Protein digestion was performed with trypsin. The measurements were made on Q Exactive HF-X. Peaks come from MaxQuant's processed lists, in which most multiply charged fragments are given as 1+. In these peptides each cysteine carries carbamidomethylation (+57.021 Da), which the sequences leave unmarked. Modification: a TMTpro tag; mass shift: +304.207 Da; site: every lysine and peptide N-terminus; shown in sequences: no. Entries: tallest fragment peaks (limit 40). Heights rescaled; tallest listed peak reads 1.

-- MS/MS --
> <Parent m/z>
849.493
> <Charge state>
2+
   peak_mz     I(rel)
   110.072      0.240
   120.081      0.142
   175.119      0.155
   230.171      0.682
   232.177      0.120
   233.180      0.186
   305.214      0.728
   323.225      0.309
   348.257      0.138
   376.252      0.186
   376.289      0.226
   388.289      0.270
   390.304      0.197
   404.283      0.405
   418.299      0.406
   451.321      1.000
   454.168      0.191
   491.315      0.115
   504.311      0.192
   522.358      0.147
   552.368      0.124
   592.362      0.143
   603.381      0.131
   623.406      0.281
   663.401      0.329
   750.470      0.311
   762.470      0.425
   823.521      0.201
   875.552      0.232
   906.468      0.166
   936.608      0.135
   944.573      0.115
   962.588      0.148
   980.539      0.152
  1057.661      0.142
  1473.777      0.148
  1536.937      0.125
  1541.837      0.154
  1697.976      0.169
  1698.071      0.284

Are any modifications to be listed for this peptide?
No, nothing to report.

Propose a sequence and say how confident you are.
AQVMGDILDK
Reliability: 0.99

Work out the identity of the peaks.
y1 +K: 451.321
b1 +A: 376.252
b2 +Q: 504.311
b3 +V: 603.381
b6 +MGD: 906.468
a1: 348.257
p: 1697.976
cleaved tag: 305.214